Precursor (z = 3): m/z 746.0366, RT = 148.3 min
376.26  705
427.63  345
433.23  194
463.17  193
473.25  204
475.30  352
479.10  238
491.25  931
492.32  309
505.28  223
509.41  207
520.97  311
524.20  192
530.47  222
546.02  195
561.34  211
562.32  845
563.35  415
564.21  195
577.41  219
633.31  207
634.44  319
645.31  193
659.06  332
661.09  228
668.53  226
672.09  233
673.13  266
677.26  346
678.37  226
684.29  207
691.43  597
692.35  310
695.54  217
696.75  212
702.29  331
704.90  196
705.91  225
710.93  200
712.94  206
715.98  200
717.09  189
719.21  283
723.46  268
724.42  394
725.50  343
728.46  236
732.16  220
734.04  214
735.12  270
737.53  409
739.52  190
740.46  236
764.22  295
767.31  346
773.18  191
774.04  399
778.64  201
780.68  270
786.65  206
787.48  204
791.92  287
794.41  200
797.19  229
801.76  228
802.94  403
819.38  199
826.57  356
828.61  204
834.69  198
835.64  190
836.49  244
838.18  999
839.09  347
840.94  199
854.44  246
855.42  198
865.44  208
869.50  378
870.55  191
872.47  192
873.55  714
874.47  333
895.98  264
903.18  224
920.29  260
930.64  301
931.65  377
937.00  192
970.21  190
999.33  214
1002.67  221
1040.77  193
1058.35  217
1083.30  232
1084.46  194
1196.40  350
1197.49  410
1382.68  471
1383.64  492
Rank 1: ITDAYLDQYLWYEADK[+229.1629]
Est. probability: 99%
Not ruled out: nothing close
Modifications: a TMT 6/10/11-plex tag on K16
Molecular formula: C102[13C]4H151N20[15N]O32
Monoisotopic mass: 2235.0939 Da
Mass error: -2.6 ppm
Cleavages seen: 9 of 15
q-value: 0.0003
Protein match: Pre-mRNA-processing-splicing factor 8 (PRPF8, Q6P2Q9)
Protein positions: 917-932
Precursor neutral mass: 2235.088 Da
Fragment annotation: y1 = 376.26, y2 = 491.25, y3 = 562.32, y4 = 691.43, y5 = 854.44, y6++ = 520.97, y7++ = 577.41, y8++ = 659.06, y10++ = 780.68, b6 = 677.26, b11 = 1382.68, b13++ = 838.18, b14++ = 873.55, y2-H2O = 473.25, y2 isotope = 492.32, y3 isotope = 563.35, y4 isotope = 692.35, b11 isotope = 1383.64

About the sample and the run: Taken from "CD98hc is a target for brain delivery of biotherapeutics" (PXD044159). In terms of species, the sample is from Homo sapiens. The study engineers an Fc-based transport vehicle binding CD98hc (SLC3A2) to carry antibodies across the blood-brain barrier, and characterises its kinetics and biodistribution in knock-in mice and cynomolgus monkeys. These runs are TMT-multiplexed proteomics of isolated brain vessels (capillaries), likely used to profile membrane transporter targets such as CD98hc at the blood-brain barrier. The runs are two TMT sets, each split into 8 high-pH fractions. Proteolysis was carried out with trypsin. Which instrument and fragmentation? Orbitrap Fusion and CID. The fragment scans are low resolution (about ±0.5 m/z).